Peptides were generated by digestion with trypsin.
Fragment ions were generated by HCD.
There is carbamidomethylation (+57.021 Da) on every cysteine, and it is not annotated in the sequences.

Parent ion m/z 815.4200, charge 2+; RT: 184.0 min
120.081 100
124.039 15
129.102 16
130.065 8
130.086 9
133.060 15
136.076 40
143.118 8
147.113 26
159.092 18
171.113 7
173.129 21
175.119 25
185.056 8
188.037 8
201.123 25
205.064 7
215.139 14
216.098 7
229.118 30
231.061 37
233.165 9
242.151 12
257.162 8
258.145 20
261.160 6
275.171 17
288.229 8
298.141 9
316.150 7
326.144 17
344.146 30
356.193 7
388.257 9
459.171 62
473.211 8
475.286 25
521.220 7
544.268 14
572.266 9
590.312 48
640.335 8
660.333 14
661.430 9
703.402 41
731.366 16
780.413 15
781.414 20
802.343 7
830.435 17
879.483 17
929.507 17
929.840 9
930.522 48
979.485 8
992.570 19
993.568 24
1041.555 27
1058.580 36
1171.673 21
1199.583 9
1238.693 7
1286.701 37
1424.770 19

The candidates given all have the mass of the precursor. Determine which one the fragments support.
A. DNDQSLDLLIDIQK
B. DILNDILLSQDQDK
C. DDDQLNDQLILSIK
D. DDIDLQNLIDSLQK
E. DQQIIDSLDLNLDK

D (DDIDLQNLIDSLQK).

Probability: 0.99
Fragment matches: [(459.171, "b4"), (930.522, "y8"), (590.312, "y5"), (703.402, "y6"), (1286.701, "y11"), (231.061, "b2"), (1058.580, "y9"), (344.146, "b3"), (229.118, "int. DI"), (1041.555, "y9-17"), (147.113, "y1"), (475.286, "y4"), (201.123, "int. SL"), (1171.673, "y10"), (173.129, "int. SL-28"), (258.145, "y2-17"), (275.171, "y2"), (129.102, "y1-18"), (242.151, "int. LQ"), (572.266, "b5"), (130.086, "y1-17"), (388.257, "y3"), (257.162, "y2-18"), (316.150, "a3"), (356.193, "int. LQN")]